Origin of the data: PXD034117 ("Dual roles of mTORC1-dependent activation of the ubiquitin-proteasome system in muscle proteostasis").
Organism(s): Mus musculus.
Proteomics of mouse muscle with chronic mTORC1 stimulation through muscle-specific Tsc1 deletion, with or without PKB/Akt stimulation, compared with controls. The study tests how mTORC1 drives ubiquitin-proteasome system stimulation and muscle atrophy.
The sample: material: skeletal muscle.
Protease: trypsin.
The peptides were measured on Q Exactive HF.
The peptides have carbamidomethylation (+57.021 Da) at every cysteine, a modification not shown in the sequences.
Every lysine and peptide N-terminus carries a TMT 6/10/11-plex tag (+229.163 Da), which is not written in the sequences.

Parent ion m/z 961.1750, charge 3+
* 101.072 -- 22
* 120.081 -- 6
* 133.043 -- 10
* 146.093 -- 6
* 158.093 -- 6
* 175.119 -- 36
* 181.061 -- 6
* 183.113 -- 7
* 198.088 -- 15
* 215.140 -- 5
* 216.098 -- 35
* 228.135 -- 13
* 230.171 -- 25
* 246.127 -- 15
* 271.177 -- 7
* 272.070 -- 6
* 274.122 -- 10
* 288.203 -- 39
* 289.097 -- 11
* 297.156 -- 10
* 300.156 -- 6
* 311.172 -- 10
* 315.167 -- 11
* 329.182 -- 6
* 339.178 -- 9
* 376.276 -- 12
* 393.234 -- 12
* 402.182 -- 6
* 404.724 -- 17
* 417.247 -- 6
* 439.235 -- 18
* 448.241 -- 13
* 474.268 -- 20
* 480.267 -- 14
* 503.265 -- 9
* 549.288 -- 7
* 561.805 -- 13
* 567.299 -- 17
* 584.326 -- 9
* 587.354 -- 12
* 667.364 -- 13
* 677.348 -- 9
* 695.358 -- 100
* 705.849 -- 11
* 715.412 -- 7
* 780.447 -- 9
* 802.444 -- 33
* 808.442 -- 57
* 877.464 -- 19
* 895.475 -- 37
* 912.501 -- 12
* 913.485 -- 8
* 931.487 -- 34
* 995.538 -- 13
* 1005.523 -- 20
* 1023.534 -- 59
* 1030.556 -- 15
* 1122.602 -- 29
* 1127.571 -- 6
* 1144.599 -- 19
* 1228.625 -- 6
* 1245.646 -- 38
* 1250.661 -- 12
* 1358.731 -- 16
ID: YSSQLSQVQCLITNVESQLGEIR (99%)
Modifications: only the fixed ones
Molecular formula: C120[13C]4H206N33[15N]O42S
Theoretical neutral mass: 2880.4854 Da
Backbone bonds with an ion: 21 of 22
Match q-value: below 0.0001
Neutral mass: 2880.503 Da
Stretches of unproven order: C10-L11
Marked peaks: 101.07 [Q immonium], 133.04 [C(cam) immonium], 158.09 [y1-NH3], 175.12 [y1], 198.09 [SQ-H2O internal], 215.14 [IT internal], 216.10 [SQ internal], 228.14 [QV internal], 230.17 [tag ion], 246.13 [CL-CO internal], 271.18 [y2-NH3], 274.12 [CL internal], 288.20 [y2], 289.10 [QC internal], 297.16 [SQV-H2O internal], 300.16 [LGE internal], 311.17 [SQL-H2O internal], 315.17 [SQV internal], 329.18 [SQL internal], 393.23 [b1], 402.18 [QCL internal], 417.25 [y3], 474.27 [y4], 480.27 [b2], 549.29 [b3-H2O], 567.30 [b3], 587.35 [y5], 667.36 [a4], 677.35 [b4-H2O], 695.36 [b4], 715.41 [y6], 780.45 [a5], 802.44 [y7], 808.44 [b5], 877.46 [b6-H2O], 895.48 [b6], 913.49 [y8-H2O], 931.49 [y8], 995.54 [a7], 1005.52 [b7-H2O], 1023.53 [b7], 1030.56 [y9], 1122.60 [b8], 1127.57 [y10-NH3], 1144.60 [y10], 1228.63 [y11-NH3], 1245.65 [y11], 1250.66 [b9], 1358.73 [y12]